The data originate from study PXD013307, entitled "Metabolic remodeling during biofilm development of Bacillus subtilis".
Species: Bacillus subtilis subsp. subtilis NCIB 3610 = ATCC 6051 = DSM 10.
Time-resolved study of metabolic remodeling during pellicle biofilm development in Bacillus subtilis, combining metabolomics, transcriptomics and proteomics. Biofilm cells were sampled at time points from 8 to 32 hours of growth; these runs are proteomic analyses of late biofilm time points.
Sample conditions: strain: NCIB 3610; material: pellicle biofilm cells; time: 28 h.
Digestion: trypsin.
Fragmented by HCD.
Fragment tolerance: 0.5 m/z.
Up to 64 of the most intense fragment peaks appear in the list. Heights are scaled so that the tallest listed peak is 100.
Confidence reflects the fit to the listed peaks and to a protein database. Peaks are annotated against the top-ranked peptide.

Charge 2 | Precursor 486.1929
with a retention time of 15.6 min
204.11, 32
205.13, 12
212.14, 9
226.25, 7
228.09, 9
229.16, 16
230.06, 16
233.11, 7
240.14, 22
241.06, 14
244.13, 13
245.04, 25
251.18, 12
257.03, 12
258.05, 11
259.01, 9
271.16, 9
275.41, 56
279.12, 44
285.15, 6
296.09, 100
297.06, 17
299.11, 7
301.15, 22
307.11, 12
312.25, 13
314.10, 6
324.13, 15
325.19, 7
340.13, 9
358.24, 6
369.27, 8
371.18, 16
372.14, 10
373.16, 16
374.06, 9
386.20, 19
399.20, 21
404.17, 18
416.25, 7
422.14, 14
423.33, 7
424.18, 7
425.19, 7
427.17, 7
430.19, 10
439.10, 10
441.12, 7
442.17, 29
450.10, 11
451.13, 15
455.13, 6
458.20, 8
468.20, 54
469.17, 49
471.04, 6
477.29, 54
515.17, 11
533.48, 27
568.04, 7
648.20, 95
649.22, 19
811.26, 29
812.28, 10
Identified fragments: 204.11 -> y2 | 275.41 -> y3 | 296.09 -> a2 | 324.13 -> b2 | 386.20 -> y4-18 | 404.17 -> y4 | 439.10 -> b3 | 477.29 -> precursor-18^2 | 568.04 -> b4 | 648.20 -> y6 | 649.22 -> y6 isotope | 811.26 -> y7 | 812.28 -> y7 isotope
Sequences that fit: {"C(+57.02)YDEEAGK": "high"}
Mass error: +1.1 ppm
Bond coverage: 6 of 7
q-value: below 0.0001
Source protein: Chorismate synthase (aroC, P31104)
Residues: 193-200
Organism: Bacillus subtilis